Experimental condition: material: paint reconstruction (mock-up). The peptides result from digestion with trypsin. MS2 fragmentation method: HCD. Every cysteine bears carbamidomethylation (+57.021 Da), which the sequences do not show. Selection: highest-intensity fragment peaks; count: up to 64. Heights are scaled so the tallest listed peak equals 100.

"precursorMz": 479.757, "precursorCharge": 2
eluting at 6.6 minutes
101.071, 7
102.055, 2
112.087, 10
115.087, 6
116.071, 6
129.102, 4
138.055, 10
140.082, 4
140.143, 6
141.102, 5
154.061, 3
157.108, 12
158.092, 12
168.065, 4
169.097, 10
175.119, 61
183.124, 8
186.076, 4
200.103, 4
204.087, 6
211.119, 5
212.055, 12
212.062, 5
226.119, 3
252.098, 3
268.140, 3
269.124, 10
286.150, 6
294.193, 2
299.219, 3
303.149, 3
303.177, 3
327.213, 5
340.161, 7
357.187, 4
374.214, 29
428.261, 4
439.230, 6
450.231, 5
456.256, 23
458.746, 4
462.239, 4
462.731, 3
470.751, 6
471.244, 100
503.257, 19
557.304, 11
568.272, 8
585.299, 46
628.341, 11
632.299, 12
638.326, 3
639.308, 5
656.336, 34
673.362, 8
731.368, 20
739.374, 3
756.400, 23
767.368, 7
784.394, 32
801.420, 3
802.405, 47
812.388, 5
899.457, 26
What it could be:
* RAVEEAQR: very strong, 99%
Chemical formula: C38H67N15O14
Bonds covered: 7 of 7
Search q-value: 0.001
Source protein: Vitellogenin 3 (VTG3, A0A8V0ZG90)
Position in protein: 670-677
Taxon: Gallus gallus
Measured neutral mass: 957.499 Da
Peak annotations: {"parent-NH3 2+": 471.244, "y1": 175.119, "y7": 802.405, "b5": 585.299, "b6": 656.336, "b7": 784.394, "y3": 374.214, "a7": 756.400, "b4": 456.256, "y6": 731.368, "y4": 503.257, "y1-NH3": 158.092, "y1-H2O": 157.108, "y5": 632.299, "a6": 628.341, "a5": 557.304, "R-NH3 immonium": 112.087, "b5-NH3": 568.272, "Q immonium": 101.071, "b7-NH3": 767.368, "y2-NH3": 286.150, "parent-H2O 2+": 470.751, "b4-NH3": 439.230, "b6-NH3": 639.308, "b3": 327.213, "b2-NH3": 211.119, "internal AQ": 200.103, "y3-NH3": 357.187, "a4": 428.261, "y2": 303.177, "a3": 299.219, "b6-H2O": 638.326, "E immonium": 102.055}